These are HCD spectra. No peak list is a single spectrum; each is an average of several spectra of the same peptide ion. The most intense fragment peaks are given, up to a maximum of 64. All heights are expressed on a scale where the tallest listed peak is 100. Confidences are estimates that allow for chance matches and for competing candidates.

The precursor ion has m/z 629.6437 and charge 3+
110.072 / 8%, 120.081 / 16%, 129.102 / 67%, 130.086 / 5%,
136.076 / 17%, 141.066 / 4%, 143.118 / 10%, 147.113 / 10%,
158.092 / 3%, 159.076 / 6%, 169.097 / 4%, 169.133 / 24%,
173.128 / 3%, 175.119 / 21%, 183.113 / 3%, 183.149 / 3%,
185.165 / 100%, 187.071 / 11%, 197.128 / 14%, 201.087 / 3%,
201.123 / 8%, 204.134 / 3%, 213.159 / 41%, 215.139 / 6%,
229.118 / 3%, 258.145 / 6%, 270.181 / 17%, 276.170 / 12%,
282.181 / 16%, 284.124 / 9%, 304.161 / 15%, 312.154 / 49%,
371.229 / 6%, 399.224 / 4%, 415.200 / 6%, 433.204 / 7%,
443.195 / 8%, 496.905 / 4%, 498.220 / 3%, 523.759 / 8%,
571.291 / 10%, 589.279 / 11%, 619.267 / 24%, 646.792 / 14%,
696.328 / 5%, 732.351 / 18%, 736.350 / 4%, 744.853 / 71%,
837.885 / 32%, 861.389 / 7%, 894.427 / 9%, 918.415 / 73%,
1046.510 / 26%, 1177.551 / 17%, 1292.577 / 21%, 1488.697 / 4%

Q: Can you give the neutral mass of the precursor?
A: 1885.909 Da, from (m/z − 1.00728) × 3.

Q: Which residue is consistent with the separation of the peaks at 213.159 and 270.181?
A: It works out to 57.022, which fits glycine (G) (residue mass 57.021).

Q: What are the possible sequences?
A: VLGEPVDMKGEIGEEER
Probability correct: 99%

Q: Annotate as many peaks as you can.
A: 175.119 [y1], 304.161 [y2], 433.204 [y3], 619.267 [y5], 732.351 [y6], 861.389 [y7], 918.415 [y8], 1046.510 [y9], 523.759 [y9(2+)], 1177.551 [y10], 589.279 [y10(2+)], 1292.577 [y11], 646.792 [y11(2+)], 696.328 [y12(2+)], 1488.697 [y13], 744.853 [y13(2+)], 837.885 [y15(2+)], 894.427 [y16(2+)], 213.159 [b2], 270.181 [b3], 399.224 [b4], 158.092 [y1-NH3], 415.200 [y3-H2O], 185.165 [a2], 371.229 [a4], 159.076 [internal GE-CO], 169.133 [internal PV-CO], 187.071 [internal GE], 197.128 [internal PV], 284.124 [internal GEP], 312.154 [internal PVD], 443.195 [internal PVDM], 571.291 [internal PVDMK]